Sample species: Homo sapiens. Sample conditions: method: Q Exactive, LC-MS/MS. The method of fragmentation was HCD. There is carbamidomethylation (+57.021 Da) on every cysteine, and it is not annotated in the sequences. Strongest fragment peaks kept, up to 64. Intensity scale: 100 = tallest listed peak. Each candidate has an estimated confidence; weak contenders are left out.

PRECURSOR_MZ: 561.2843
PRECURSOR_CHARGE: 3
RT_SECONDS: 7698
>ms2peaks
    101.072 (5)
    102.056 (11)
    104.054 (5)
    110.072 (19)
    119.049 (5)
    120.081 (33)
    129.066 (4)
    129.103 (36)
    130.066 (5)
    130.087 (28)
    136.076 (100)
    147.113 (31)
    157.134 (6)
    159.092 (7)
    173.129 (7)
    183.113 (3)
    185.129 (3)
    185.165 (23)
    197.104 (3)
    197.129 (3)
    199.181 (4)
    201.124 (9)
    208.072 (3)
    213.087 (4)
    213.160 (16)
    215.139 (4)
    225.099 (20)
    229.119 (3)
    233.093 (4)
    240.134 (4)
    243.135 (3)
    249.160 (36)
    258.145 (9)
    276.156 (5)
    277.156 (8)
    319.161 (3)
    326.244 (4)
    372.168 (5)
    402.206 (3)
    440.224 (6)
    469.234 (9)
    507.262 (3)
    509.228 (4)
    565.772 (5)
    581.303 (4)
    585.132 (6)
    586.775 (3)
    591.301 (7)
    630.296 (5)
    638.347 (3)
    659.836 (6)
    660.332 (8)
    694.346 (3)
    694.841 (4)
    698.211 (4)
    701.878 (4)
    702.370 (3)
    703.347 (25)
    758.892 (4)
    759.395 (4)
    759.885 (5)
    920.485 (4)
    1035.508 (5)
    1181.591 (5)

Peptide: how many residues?
The peptide is 13 residues long.

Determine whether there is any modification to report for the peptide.
No, nothing to report.

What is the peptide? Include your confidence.
YLSHFNPRDYLEK
Posterior probability: 0.99

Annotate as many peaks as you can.
102.056: imm(E), 110.072: imm(H), 120.081: imm(F), 129.103: y1-H2O, 130.066: y2-NH3^2, 130.087: y1-NH3, 136.076: imm(Y), 147.113: y1, 173.129: LS-CO internal, 183.113: LS-H2O internal, 197.104: SH-CO internal, 201.124: LS internal, 215.139: LE-CO internal, 225.099: SH internal, 243.135: LE internal, 249.160: a2, 258.145: y2-H2O, 276.156: y2, 277.156: b2, 372.168: SHF internal, 440.224: y10^3, 469.234: y11^3, 565.772: b9^2, 591.301: y9^2, 630.296: b5-H2O, 659.836: y10^2, 660.332: y10^2 isotope, 694.346: y11-H2O^2, 694.841: b11-H2O^2, 703.347: y11^2, 759.885: y12^2, 920.485: y7, 1181.591: y9